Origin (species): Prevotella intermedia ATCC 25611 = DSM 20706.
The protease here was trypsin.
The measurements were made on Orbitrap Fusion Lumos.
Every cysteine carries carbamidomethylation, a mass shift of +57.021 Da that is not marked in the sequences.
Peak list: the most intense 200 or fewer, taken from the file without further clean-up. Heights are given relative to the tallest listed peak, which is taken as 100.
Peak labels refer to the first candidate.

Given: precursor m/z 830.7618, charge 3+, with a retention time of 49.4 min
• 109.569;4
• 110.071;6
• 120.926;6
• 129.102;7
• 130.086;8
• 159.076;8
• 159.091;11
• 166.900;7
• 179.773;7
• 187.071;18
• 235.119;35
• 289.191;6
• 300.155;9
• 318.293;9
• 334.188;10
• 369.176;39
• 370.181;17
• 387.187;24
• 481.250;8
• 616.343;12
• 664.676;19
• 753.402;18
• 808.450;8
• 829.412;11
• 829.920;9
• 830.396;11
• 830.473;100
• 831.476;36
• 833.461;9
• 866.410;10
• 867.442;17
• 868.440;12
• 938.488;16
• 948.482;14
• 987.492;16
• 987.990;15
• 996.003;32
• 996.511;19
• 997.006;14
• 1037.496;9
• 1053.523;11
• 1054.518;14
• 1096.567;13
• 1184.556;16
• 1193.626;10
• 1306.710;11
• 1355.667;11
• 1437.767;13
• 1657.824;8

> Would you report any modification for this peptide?
No modifications to list.

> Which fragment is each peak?
* 110.071 = H immonium
* 129.102 = y1-H2O
* 130.086 = y1-NH3
* 159.076 = a2
* 159.091 = W immonium
* 187.071 = b2
* 235.119 = PH internal
* 300.155 = b3
* 334.188 = PHV internal
* 369.176 = b4-H2O
* 370.181 = b4-H2O+i
* 387.187 = b4
* 616.343 = y5
* 753.402 = y6
* 833.461 = b8
* 867.442 = y7
* 868.440 = y7+i
* 987.492 = y17-NH3²⁺
* 987.990 = y17-NH3²⁺+i
* 996.003 = y17²⁺
* 996.511 = y17²⁺+i
* 997.006 = y17²⁺+2i
* 1053.523 = y8
* 1184.556 = y9
* 1193.626 = b12
* 1306.710 = b13
* 1437.767 = b14
* 1657.824 = y14

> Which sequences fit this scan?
{"DALSLPHVFGVGLMWNHNNQLK": 0.99}